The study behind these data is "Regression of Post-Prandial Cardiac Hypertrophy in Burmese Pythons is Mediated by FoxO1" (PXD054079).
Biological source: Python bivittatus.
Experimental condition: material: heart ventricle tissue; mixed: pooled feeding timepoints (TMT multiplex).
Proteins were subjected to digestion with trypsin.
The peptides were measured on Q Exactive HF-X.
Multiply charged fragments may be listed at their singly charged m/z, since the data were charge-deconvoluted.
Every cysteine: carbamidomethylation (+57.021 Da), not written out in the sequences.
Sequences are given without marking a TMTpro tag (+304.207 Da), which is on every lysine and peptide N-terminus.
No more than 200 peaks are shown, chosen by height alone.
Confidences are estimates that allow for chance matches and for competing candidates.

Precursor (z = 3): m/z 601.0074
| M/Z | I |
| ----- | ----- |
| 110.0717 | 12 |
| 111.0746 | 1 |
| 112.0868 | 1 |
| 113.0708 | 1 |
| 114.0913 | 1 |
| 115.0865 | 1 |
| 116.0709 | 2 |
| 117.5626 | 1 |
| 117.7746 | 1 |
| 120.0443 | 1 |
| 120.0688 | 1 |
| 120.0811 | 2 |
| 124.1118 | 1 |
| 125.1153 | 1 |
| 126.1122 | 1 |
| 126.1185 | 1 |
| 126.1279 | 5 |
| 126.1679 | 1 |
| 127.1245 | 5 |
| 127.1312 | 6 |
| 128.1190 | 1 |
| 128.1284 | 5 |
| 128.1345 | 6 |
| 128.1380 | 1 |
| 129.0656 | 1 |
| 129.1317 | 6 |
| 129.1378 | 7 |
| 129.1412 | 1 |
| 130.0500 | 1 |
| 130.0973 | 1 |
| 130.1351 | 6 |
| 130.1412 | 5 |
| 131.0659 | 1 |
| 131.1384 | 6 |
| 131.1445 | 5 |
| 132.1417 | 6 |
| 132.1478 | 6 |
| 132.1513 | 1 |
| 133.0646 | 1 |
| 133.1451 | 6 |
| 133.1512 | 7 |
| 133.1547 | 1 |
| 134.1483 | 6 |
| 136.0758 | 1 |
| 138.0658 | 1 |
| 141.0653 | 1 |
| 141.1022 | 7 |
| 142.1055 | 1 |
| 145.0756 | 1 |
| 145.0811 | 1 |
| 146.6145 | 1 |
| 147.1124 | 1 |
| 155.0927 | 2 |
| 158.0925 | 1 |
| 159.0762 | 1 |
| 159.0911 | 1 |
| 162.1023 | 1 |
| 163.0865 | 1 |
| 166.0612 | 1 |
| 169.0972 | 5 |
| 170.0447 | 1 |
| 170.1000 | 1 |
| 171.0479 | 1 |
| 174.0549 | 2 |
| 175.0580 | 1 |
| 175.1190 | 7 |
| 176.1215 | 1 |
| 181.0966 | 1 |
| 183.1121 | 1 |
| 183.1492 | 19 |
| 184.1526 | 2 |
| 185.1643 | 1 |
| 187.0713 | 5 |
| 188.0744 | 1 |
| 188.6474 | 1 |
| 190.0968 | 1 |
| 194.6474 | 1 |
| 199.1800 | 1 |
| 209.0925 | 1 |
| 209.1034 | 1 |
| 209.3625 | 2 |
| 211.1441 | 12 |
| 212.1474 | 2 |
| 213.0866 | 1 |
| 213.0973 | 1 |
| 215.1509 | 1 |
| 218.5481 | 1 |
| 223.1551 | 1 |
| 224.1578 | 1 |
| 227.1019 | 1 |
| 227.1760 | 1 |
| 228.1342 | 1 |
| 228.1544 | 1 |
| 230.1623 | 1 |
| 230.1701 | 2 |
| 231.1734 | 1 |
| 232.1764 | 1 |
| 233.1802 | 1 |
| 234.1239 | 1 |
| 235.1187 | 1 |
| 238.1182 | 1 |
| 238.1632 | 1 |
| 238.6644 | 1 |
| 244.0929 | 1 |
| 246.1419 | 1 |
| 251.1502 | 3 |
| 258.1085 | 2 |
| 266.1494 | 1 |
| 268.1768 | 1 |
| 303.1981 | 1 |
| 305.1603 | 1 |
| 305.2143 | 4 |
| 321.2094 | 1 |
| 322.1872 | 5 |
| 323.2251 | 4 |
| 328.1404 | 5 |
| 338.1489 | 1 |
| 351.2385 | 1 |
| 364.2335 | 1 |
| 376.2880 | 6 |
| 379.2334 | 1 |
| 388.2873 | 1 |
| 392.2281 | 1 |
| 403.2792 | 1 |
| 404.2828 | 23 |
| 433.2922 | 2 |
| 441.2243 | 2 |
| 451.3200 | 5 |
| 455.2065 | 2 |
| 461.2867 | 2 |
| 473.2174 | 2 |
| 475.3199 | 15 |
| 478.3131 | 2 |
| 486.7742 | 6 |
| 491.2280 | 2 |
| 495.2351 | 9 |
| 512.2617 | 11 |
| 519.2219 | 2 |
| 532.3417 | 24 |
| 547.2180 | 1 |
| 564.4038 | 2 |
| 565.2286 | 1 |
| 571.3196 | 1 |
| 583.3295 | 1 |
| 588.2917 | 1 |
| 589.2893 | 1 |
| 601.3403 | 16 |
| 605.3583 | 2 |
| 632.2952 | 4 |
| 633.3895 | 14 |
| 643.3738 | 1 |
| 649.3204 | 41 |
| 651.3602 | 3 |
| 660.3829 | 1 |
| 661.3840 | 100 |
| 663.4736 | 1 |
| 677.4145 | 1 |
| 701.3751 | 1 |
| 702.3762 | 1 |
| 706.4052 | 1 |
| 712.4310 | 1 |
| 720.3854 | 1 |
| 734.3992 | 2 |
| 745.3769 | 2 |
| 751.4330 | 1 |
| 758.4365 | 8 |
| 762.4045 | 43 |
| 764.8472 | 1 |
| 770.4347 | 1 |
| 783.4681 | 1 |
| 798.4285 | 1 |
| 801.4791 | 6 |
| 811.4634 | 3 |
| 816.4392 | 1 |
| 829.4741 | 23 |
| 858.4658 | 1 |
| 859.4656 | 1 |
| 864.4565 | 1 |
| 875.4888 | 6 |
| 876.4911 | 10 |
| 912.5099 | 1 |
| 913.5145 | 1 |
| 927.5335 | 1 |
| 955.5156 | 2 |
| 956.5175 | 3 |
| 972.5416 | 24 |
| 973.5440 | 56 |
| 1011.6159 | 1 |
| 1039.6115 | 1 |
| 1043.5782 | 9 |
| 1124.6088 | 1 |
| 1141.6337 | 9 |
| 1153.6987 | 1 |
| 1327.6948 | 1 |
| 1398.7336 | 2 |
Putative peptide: VAGEPAPIIHW(+3.99)FR (confidence 90%)
Monoisotopic mass: 1800.0007 Da; Precursor error: -0.2 ppm; Explained intensity: 78%; Cleavages seen: 12 of 12; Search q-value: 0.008; Protein match: Titin (TTN, A0A9F5I8Y1); Residues: 3745-3757; Taxon: Python bivittatus; Observed mass: 1800.000 Da; Order not shown by the fragments: none
Identified fragments:
* 175.1190 = y1
* 322.1872 = y2
* 512.2617 = y3
* 649.3204 = y4
* 762.4045 = y5
* 875.4888 = y6
* 972.5416 = y7
* 486.7742 = y7++
* 1043.5782 = y8
* 404.2828 = b1
* 475.3199 = b2
* 532.3417 = b3
* 661.3840 = b4
* 758.4365 = b5
* 829.4741 = b6
* 1039.6115 = b8
* 158.0925 = y1-NH3
* 305.1603 = y2-NH3
* 495.2351 = y3-NH3
* 632.2952 = y4-NH3
* 745.3769 = y5-NH3
* 858.4658 = y6-NH3
* 955.5156 = y7-NH3
* 643.3738 = b4-H2O
* 811.4634 = b6-H2O
* 376.2880 = a1
* 633.3895 = a4
* 801.4791 = a6
* 1011.6159 = a8
* 129.0656 = AG internal
* 141.1022 = PA-CO internal
* 159.0762 = GE-CO internal
* 169.0972 = PA internal
* 183.1492 = PI-CO internal
* 187.0713 = GE internal
* 199.1800 = II-CO internal
* 209.0925 = EP-H2O internal
* 211.1441 = PI internal
* 223.1551 = IH-CO internal
* 227.1019 = EP internal
* 227.1760 = II internal
* 251.1502 = IH internal
* 258.1085 = AGE internal
* 266.1494 = PAP internal
* 328.1404 = HW(+3.99) internal
* 338.1489 = W(+3.99)F internal
* 364.2335 = IIH internal
* 379.2334 = PAPI internal
* 441.2243 = IHW(+3.99) internal
* 461.2867 = PIIH internal
* 588.2917 = IHW(+3.99)F internal
* 651.3602 = PIIHW(+3.99) internal
* 798.4285 = PIIHW(+3.99)F internal
* 110.0717 = immonium H
* 112.0868 = immonium R-NH3
* 120.0811 = immonium F
* 159.0911 = immonium W
* 305.2143 = cleaved tag
* 126.1185 = tag reporter
* 126.1279 = tag reporter
* 127.1245 = tag reporter
* 127.1312 = tag reporter
* 128.1284 = tag reporter
* 128.1345 = tag reporter
* 128.1380 = tag reporter
* 129.1317 = tag reporter
* 129.1378 = tag reporter
* 129.1412 = tag reporter
* 130.1351 = tag reporter
* 130.1412 = tag reporter
* 131.1384 = tag reporter
* 131.1445 = tag reporter
* 132.1417 = tag reporter
* 132.1478 = tag reporter
* 132.1513 = tag reporter
* 133.1451 = tag reporter
* 133.1512 = tag reporter
* 133.1547 = tag reporter
* 134.1483 = tag reporter
* 111.0746 = immonium H 13C
* 142.1055 = PA-CO internal 13C
* 170.1000 = PA internal 13C
* 176.1215 = y1 13C
* 184.1526 = PI-CO internal 13C
* 188.0744 = GE internal 13C
* 212.1474 = PI internal 13C
* 224.1578 = IH-CO internal 13C